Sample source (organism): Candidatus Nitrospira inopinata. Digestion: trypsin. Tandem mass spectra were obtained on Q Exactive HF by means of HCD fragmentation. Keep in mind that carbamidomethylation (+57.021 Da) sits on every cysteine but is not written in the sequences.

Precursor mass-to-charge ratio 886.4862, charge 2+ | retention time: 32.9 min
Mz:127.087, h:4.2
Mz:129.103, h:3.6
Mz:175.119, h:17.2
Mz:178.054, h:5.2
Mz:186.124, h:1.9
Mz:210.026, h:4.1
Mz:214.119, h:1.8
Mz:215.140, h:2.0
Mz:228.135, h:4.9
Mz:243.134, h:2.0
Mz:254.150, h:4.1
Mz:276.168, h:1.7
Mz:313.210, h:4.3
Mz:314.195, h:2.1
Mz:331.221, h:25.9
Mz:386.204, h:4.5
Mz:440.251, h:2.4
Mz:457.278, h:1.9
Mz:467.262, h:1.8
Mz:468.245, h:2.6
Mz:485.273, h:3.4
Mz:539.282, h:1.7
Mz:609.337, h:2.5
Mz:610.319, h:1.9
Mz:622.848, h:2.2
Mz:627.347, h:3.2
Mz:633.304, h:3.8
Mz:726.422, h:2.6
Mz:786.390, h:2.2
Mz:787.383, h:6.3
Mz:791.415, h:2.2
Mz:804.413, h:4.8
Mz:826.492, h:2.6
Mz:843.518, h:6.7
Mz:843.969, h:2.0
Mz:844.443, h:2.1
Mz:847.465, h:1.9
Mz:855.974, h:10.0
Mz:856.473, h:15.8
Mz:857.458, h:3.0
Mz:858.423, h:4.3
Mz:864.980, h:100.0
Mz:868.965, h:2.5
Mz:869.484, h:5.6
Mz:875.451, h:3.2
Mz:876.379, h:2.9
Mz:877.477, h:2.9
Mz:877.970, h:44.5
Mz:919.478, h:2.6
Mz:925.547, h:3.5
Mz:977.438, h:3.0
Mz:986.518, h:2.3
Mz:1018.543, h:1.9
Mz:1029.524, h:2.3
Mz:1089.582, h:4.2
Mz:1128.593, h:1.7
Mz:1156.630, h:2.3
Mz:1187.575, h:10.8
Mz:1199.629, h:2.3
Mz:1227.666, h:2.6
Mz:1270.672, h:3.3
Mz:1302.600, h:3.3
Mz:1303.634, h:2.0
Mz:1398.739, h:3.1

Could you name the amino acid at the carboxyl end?
Arginine [R].

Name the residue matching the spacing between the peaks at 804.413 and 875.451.
A residue mass of 71.037, that of alanine (A), matches the observed gap of 71.038.

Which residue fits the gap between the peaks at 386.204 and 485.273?
The step is 99.069; valine (V) has residue mass 99.068 and matches it.

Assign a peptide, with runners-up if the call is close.
GTLNVAAVK(+43.01)APGFGDRR (confidence 90%)

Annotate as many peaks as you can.
175.119 (y1) | 254.150 (b3-H2O) | 313.210 (y2-H2O) | 314.195 (y2-NH3) | 331.221 (y2) | 386.204 (b4) | 457.278 (a5) | 467.262 (b5-H2O) | 468.245 (b5-NH3) | 485.273 (b5) | 539.282 (b6-NH3) | 609.337 (b7-H2O) | 610.319 (b7-NH3) | 627.347 (b7) | 726.422 (b8) | 787.383 (y7-NH3) | 804.413 (y7) | 858.423 (y8-NH3) | 875.451 (y8) | 877.477 (precursor-H2O++) | 877.970 (precursor-NH3++) | 1029.524 (y9-NH3) | 1128.593 (y10-NH3) | 1199.629 (y11-NH3) | 1270.672 (y12-NH3)

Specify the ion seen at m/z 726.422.
You are looking at b8 at m/z 726.422, which corresponds to the first 8 residues (GTLNVAAV), charge 1+.